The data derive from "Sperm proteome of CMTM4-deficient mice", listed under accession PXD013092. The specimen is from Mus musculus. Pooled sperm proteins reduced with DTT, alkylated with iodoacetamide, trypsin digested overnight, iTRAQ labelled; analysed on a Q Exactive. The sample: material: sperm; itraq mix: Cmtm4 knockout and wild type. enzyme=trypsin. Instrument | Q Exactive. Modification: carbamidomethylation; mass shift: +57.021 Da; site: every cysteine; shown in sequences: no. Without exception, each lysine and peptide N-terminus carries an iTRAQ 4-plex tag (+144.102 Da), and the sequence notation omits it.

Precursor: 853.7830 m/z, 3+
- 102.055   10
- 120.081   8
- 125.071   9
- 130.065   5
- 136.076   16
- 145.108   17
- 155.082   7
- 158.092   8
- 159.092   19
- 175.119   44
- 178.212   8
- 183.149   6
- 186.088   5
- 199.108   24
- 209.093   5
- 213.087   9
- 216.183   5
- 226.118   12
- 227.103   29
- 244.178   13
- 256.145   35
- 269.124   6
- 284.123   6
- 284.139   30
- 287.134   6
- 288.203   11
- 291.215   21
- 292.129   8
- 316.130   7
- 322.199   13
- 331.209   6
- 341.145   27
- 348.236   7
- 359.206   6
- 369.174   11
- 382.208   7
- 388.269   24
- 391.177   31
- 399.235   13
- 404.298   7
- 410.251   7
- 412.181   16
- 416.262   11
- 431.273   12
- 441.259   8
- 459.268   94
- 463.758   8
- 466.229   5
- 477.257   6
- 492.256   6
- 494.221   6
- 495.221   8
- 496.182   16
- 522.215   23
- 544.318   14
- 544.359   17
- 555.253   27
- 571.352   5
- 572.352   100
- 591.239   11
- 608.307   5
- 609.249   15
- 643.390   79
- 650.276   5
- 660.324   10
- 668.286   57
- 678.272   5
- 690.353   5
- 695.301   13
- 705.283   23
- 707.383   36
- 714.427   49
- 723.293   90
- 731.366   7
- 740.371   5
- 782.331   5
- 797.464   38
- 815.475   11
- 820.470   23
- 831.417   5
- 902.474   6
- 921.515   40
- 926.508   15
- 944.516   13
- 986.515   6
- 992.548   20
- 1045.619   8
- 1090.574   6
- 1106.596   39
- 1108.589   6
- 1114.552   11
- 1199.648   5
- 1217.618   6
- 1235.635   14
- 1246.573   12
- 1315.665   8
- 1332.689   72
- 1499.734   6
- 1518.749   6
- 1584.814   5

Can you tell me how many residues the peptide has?
The peptide is 21 residues long.

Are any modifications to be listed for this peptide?
The answer is no.

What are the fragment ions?
102.055 imm E
136.076 imm Y
145.108 tag ion
158.092 y1-NH3+
159.092 imm W
175.119 y1+
186.088 NA internal
199.108 EP-CO internal
209.093 EP-H2O internal
216.183 a1+
227.103 EP internal
244.178 b1+
256.145 PW-CO internal
269.124 NAT-H2O internal
284.139 PW internal
287.134 NAT internal
288.203 y2+
292.129 YQ internal
331.209 b2+
341.145 PEN internal
399.235 y3-NH3+
412.181 PENA internal
416.262 y3+
431.273 a3+
441.259 b3-H2O+
459.268 b3+
544.318 y4+
544.359 a4+
572.352 b4+
643.390 b5+
690.353 y5-NH3+
707.383 y5+
714.427 b6+
797.464 b7-H2O+
815.475 b7+
820.470 y6+
921.515 y7+
926.508 b8-H2O+
944.516 b8+
992.548 y8+
1106.596 y9+
1217.618 y10-H2O+
1235.635 y10+
1315.665 y11-NH3+
1332.689 y11+

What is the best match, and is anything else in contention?
VSQIAATEPWPENATLYQQLR
Certainty: almost certain